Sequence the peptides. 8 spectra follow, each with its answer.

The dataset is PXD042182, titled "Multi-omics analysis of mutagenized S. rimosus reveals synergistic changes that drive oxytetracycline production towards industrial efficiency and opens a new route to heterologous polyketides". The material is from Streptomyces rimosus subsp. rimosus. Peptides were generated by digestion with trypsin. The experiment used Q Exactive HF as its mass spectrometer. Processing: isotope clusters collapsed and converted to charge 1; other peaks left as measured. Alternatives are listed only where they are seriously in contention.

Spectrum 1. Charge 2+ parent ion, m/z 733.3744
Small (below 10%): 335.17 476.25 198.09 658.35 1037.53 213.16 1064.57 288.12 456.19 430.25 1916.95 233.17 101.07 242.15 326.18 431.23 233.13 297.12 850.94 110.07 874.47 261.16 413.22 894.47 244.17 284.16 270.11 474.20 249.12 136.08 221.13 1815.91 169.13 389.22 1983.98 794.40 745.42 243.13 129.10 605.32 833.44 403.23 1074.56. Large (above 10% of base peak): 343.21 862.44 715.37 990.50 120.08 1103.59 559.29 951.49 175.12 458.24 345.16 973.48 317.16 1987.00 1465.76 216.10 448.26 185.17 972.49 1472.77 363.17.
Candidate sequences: {"GGTFLQFGVTDPAR": 0.99}
Bond coverage: 10 of 13
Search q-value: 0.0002
Source protein: 2-deoxy-scyllo-inosamine dehydrogenase (tdh, A0ABY3Z938)
Protein positions: 245-258
Interpreted peaks: {"101.07": "imm Q", "120.08": "imm F", "175.12": "y1", "198.09": "b3-H2O", "216.10": "b3", "221.13": "int TF-CO", "233.17": "int FL-CO", "242.15": "int LQ", "249.12": "int TF", "261.16": "int FL", "326.18": "y3-NH3", "335.17": "a4", "343.21": "y3", "345.16": "b4-H2O", "363.17": "b4", "389.22": "int FLQ", "448.26": "a5", "458.24": "y4", "476.25": "b5", "559.29": "y5", "658.35": "y6", "715.37": "y7", "862.44": "y8", "972.49": "y9-H2O", "973.48": "y9-NH3", "990.50": "y9", "1103.59": "y10"}

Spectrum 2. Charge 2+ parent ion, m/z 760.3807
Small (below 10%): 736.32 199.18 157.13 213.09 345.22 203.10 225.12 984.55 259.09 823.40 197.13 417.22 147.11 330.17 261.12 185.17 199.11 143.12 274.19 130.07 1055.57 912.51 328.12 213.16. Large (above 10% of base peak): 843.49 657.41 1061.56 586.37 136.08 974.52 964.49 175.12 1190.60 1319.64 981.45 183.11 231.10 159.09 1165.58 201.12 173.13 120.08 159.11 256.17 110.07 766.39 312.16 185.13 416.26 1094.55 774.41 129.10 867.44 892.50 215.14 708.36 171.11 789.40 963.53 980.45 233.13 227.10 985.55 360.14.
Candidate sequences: {"VTEESMWAGIAAVR": 0.99}
Bond coverage: 11 of 13
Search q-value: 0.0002
Source protein: Methionine aminopeptidase (map-1, A0ABY3Z3L7)
Protein positions: 127-140
Interpreted peaks: {"143.12": "int GI-CO", "157.13": "int IA-CO", "159.09": "imm W", "171.11": "int GI", "173.13": "a2", "175.12": "y1", "183.11": "b2-H2O", "185.13": "int IA", "201.12": "b2", "203.10": "int TE-CO", "213.09": "int TE-H2O", "231.10": "int TE", "256.17": "int IAA", "259.09": "int EE", "274.19": "y2", "312.16": "b3-H2O", "330.17": "b3", "345.22": "y3", "360.14": "int TEE", "416.26": "y4", "586.37": "y6", "657.41": "y7", "843.49": "y8", "974.52": "y9", "1061.56": "y10", "1190.60": "y11", "1319.64": "y12"}

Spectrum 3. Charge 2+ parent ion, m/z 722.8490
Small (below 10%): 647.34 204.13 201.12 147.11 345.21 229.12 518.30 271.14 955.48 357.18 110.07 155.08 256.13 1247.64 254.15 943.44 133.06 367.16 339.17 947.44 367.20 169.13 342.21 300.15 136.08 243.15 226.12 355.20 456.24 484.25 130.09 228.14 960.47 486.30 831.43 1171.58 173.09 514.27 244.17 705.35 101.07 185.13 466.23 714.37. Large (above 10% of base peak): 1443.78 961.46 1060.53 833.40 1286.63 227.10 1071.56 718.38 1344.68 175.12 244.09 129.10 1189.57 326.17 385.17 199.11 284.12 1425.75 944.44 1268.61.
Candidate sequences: {"VGGGVQNM[Oxidation]TAFYGK": 0.90}
Bond coverage: 7 of 13
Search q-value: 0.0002
Source protein: phospholipase C (plcN2, A0ABY3YY99)
Protein positions: 273-286
Interpreted peaks: {"101.07": "imm Q", "129.10": "a2", "130.09": "y1-NH3", "136.08": "imm Y", "147.11": "y1", "204.13": "y2", "243.15": "a4", "271.14": "b4", "367.20": "y3", "514.27": "y4", "833.40": "y7", "947.44": "y8"}

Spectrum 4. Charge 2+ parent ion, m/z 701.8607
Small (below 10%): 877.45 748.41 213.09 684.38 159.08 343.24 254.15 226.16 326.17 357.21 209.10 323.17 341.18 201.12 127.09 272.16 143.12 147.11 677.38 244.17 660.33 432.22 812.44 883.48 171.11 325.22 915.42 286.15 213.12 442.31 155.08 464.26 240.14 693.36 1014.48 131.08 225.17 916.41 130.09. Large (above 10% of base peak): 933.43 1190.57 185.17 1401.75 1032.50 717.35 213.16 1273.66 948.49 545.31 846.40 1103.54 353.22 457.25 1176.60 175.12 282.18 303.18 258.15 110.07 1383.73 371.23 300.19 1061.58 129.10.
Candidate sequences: {"VLSAVSEGDLEQR": 0.99}
Bond coverage: 11 of 12
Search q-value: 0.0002
Source protein: histidine kinase (rcsC, A0ABY3YXY5)
Protein positions: 130-142
Interpreted peaks: {"131.08": "int SA-CO", "143.12": "int AV-CO", "159.08": "int SA", "171.11": "int AV", "175.12": "y1", "185.17": "a2", "201.12": "int LS", "213.16": "b2", "240.14": "int SAV-H2O", "254.15": "int LSA-H2O", "258.15": "int SAV", "272.16": "int LSA", "282.18": "b3-H2O", "286.15": "y2-NH3", "300.19": "b3", "303.18": "y2", "343.24": "a4", "353.22": "b4-H2O", "371.23": "b4", "432.22": "y3", "545.31": "y4", "660.33": "y5", "693.36": "parent-NH3²⁺", "717.35": "y6", "846.40": "y7", "915.42": "y8-H2O", "916.41": "y8-NH3", "933.43": "y8", "1014.48": "y9-H2O", "1032.50": "y9", "1103.54": "y10", "1190.57": "y11"}

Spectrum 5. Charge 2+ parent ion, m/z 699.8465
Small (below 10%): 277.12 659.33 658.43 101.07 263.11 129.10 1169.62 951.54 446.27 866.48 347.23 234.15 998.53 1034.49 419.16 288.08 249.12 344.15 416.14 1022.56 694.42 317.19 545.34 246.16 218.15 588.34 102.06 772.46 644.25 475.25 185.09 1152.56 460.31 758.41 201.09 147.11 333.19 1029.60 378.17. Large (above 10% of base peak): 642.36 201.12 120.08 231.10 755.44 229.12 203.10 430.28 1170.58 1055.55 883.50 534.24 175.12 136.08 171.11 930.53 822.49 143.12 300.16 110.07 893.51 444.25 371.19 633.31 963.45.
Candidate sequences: {"DLDGDQLPDLAAR": 0.99}
Bond coverage: 10 of 12
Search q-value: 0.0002
Source protein: VCBS repeat-containing protein (SRIMR7_05710, A0ABY3YUD6)
Protein positions: 243-255
Interpreted peaks: {"101.07": "imm Q", "175.12": "y1", "201.12": "a2", "229.12": "b2", "246.16": "y2", "288.08": "int DGD", "300.16": "int DLA", "317.19": "y3", "344.15": "b3", "371.19": "int DLAA", "416.14": "int DGDQ", "430.28": "y4", "642.36": "y6", "644.25": "b6", "755.44": "y7", "866.48": "y8-NH3", "883.50": "y8", "998.53": "y9", "1055.55": "y10", "1152.56": "y11-H2O", "1170.58": "y11"}

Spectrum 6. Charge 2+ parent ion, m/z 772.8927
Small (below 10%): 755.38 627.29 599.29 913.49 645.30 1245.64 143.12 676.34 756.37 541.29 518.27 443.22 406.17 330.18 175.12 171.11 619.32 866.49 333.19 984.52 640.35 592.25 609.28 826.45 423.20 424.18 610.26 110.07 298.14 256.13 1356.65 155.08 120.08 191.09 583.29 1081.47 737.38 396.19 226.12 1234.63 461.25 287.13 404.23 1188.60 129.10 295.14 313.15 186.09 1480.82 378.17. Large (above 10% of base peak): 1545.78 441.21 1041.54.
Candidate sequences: {"GIEGFGASSVVHTQR": 0.99}
Bond coverage: 10 of 14
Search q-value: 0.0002
Source protein: DUF190 domain-containing protein (SRIMR7_13145, A0ABY3YYH1)
Protein positions: 47-61
Interpreted peaks: {"110.07": "imm H", "120.08": "imm F", "143.12": "a2", "171.11": "b2", "175.12": "y1", "404.23": "y3", "541.29": "y4", "640.35": "y5", "826.45": "y7", "913.49": "y8", "984.52": "y9", "1041.54": "y10", "1245.64": "y12"}

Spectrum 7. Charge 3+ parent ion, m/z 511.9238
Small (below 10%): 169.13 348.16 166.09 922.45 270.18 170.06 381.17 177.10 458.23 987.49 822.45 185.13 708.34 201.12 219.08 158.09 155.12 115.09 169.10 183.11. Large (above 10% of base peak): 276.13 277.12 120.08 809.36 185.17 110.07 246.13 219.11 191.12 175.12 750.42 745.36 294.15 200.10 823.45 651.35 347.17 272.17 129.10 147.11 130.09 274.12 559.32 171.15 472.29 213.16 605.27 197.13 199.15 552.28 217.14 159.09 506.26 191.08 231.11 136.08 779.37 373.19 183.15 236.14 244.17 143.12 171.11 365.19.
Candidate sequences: {"M[Oxidation]EQQLDTLSPVTR": 0.90}
Bond coverage: 3 of 12
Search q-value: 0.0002
Source protein: Polyribonucleotide nucleotidyltransferase (pnp, A0ABY3YWZ8)
Protein positions: 385-397
Interpreted peaks: {"158.09": "y1-NH3", "175.12": "y1", "472.29": "y4", "559.32": "y5"}

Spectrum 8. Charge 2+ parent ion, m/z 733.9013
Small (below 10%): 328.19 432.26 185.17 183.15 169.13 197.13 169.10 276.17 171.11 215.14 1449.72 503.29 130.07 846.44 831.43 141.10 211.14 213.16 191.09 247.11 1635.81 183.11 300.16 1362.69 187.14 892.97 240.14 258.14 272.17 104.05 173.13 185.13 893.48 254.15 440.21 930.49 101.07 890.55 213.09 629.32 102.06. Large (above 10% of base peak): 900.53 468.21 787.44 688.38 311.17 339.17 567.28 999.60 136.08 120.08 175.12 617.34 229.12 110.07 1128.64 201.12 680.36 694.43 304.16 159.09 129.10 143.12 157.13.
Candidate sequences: {"[Gln->pyro-Glu]-QGAVEVLVANAGVTR": 0.99}
Bond coverage: 10 of 14
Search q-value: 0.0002
Source protein: 3-oxoacyl-[acyl-carrier-protein] reductase (fabG12, A0ABY3Z9G3)
Protein positions: 66-80
Interpreted peaks: {"101.07": "imm Q", "102.06": "imm E", "143.12": "int AV-CO", "171.11": "int AV", "173.13": "int VT-CO", "175.12": "y1", "183.11": "int VT-H2O", "185.17": "int VL-CO", "201.12": "int VT", "213.16": "int VL", "229.12": "int VE", "276.17": "y2", "300.16": "int AVE", "311.17": "a4", "328.19": "int VEV", "339.17": "b4", "432.26": "y4", "440.21": "a5", "468.21": "b5", "503.29": "y5", "567.28": "b6", "617.34": "y6", "680.36": "b7", "688.38": "y7", "787.44": "y8", "900.53": "y9", "999.60": "y10", "1128.64": "y11"}